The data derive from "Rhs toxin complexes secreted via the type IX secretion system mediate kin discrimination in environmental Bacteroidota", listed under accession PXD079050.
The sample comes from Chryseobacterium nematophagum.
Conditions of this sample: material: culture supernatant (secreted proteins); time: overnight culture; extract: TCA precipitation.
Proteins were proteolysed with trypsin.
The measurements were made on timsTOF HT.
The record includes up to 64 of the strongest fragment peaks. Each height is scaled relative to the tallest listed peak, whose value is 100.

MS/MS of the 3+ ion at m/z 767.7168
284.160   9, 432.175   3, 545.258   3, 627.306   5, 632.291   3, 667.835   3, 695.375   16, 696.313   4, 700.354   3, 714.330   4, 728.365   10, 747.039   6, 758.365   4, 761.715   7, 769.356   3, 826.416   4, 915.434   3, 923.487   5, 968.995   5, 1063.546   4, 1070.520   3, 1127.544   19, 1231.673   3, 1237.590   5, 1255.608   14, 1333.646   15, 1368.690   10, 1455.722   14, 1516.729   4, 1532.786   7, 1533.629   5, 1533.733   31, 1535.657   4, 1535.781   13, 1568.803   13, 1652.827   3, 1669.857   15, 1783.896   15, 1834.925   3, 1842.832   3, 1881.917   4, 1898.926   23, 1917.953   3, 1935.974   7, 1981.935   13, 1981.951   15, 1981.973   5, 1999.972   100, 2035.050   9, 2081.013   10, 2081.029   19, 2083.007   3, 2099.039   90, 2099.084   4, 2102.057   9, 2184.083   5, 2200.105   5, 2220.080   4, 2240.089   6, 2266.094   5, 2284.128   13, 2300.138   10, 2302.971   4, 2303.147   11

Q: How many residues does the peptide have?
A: Number of residues: 21.

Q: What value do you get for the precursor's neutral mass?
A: 2300.129 Da, obtained as 3 × (m/z − 1.00728).

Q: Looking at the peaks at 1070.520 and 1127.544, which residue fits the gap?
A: The observed gap, 57.024, agrees with the residue mass of glycine (G), 57.021.

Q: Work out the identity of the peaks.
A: b3-H2O at 284.160, internal TDNT at 432.175, b6 at 632.291, y6 at 695.375, y19+++ at 700.354, y13++ at 728.365, p-H2O+++ at 761.715, y8 at 923.487, y10-CH4SO at 1063.546, y9 at 1070.520, y10 at 1127.544, y11-H2O at 1237.590, y11 at 1255.608, y12 at 1368.690, y13 at 1455.722, y14 at 1568.803, y15-NH3 at 1652.827, y15 at 1669.857, y16 at 1783.896, y17-CH4SO at 1834.925, y17 at 1898.926, y18-CH4SO at 1935.974, y18-H2O at 1981.951, y18 at 1999.972, y19-CH4SO at 2035.050, y19-H2O at 2081.029, y19 at 2099.039, y20 at 2200.105

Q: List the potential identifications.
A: TTVTDNTLSLQGM[Oxidation]EVSMTTKK (prob. 99%)